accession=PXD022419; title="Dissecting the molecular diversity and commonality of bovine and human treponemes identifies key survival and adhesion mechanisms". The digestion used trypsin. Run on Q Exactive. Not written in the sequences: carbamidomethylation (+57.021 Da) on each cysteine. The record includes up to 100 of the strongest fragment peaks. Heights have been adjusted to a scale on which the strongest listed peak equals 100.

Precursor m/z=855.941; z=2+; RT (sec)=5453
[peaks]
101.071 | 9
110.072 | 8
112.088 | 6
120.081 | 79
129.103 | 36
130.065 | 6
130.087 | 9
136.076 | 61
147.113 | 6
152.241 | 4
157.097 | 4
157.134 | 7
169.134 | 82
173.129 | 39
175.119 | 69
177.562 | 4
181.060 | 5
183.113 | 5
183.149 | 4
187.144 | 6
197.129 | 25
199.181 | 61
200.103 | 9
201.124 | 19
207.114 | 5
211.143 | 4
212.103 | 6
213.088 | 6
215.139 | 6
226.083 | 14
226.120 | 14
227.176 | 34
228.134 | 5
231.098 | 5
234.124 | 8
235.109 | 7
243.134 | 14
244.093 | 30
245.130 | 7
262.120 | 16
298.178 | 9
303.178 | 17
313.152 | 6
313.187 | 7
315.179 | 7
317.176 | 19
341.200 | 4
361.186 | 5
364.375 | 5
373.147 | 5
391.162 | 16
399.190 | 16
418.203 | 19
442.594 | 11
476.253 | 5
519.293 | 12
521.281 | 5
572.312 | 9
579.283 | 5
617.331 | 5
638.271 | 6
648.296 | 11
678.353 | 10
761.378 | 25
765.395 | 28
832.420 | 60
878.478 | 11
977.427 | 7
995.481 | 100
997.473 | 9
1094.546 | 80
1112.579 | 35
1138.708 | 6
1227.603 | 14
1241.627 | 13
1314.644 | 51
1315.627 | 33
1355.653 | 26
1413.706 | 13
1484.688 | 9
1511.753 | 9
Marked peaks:
ion	m/z
y8	995.481
y9	1094.546
imm(F)	120.081
y1	175.119
a2	199.181
imm(Y)	136.076
y7	832.420
b2	227.176
internal EN	244.093
y11	1355.653
internal LT-H2O	197.129
y6	761.378
y3	418.203
internal ENF	391.162
internal NF	262.120
internal EN-H2O	226.083
internal LE	243.134
y10	1241.627
y5	648.296
y12	1484.688
imm(Q)	101.071
internal NF-CO	234.124
internal YA	235.109
internal LT-CO	187.144
internal TE-H2O	213.088
imm(R-NH3)	112.088
internal LT	215.139
internal TE	231.098
b5	617.331
internal NFV	361.186
internal YA-CO	207.114
Interpretation: LLENFVYALTEQDR (0.99)
Modifications: none
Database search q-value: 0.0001
Observed mass: 1709.867 Da
Residues whose order the peaks leave open: T10-E11, Q12-D13